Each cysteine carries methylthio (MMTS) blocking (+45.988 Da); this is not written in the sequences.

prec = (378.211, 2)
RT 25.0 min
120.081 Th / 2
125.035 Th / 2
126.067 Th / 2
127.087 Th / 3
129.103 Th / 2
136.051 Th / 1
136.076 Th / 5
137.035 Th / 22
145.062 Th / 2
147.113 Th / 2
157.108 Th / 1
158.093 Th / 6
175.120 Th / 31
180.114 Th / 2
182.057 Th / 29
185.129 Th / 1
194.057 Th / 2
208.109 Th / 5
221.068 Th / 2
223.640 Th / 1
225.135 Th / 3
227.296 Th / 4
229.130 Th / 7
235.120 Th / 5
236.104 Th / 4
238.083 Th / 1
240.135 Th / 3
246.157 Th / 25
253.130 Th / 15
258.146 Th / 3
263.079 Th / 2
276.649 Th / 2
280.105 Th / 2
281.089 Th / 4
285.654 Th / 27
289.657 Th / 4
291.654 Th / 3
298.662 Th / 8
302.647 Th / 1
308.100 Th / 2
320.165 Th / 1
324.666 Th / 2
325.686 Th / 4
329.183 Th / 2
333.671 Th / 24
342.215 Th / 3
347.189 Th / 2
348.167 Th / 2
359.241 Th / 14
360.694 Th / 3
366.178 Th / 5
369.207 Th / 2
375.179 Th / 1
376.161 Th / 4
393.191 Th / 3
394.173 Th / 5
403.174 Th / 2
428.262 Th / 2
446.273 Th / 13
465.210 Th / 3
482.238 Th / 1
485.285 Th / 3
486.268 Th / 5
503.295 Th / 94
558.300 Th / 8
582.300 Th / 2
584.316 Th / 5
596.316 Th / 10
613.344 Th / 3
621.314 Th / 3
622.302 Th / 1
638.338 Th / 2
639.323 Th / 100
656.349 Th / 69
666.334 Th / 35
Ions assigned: 639.32 is y(6)-NH3, 503.30 is y(5), 656.35 is y(6), 175.12 is y(1), 246.16 is y(2), 253.13 is b(2), 359.24 is y(3), 446.27 is y(4), 229.13 is y(2)-NH3, 158.09 is y(1)-NH3, 235.12 is b(2)-H2O, 486.27 is y(5)-NH3, 225.14 is a(2), 240.14 is internal-GSL-H2O, 485.29 is y(5)-H2O, 342.22 is y(3)-NH3, 258.15 is internal-GSL, 145.06 is internal-GS, 369.21 is prec-H2O++, 329.18 is internal-GSLA, 428.26 is y(4)-H2O, 638.34 is y(6)-H2O, 223.64 is y(4)++, 320.17 is y(6)-NH3++, 157.11 is y(1)-H2O, 185.13 is internal-LA
Rank 1: VH[Oxidation]GSLAR
Est. probability: 0.90
Lower-ranked matches: none
Matched intensity: 60%; Cleavages seen: 6 of 6; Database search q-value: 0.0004; Species: Arabidopsis thaliana; Observed mass: 754.407 Da; Order not fixed by the main ion series: none

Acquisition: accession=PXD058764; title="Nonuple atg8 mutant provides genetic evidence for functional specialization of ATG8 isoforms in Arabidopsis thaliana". The sample originates from Arabidopsis thaliana. The sample: strain: Col-0; material: seedlings, 7-day-old; extract: streptavidin pull-down of biotinylated proteins, on-bead trypsin digest. Peptides were produced with trypsin as the protease. Spectra were acquired by HCD fragmentation; the instrument was Orbitrap Exploris 480.